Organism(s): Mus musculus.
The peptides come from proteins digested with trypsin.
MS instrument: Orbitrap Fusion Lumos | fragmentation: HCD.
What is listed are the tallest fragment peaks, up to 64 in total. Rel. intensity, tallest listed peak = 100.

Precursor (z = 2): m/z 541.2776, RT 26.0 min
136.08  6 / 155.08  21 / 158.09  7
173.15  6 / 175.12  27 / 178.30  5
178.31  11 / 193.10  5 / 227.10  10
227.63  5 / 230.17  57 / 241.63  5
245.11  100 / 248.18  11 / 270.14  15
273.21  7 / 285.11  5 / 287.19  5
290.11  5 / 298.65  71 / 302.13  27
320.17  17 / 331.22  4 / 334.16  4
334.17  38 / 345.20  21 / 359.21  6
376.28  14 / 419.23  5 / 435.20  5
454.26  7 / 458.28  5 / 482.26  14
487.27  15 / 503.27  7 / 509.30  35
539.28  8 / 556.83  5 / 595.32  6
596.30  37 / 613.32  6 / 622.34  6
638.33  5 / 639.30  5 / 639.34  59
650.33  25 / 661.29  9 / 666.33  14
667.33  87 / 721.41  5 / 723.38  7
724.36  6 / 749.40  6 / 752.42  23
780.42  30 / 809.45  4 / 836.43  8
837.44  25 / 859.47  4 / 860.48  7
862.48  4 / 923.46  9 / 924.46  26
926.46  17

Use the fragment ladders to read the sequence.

Precursor m/z 541.2776, charge 2+, neutral mass 1080.541 Da.

b ions, from the N-terminus, starting at a proton (1.007):
b1 345.20: +344.19 = D with the terminal +229.16
b2 482.26: +137.06 = H
b3 539.28: +57.02 = G
b4 596.30: +57.02 = G
b5 667.33: +71.03 = A
b6 780.42: +113.09 = L/I
b7 837.44: +57.02 = G
Subtract the last b ion from the whole peptide (MH+, less water): 226.10 = a gap, perhaps E + P

Putting the steps together: [TMT6plex]-DHGGALG{226.10}. This is not a full sequence. Leu and Ile weigh the same, so both are written L.

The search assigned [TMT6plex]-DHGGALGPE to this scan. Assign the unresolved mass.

226.10: PE, 226.095 by calculation
Whole peptide: calculated 1080.540 Da, measured 1080.541.

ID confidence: confident
Marked peaks:
ion	m/z
internal-GP	155.08
y2-H2O	227.10
tag ion	230.17
y2	245.11
b4++	298.65
y3	302.13
b5++	334.17
b1	345.20
b7++	419.23
a2	454.26
b2	482.26
b3	539.28
b4	596.30
a5	639.34
b5	667.33
a6	752.42
b6	780.42
a7	809.45
b7	837.44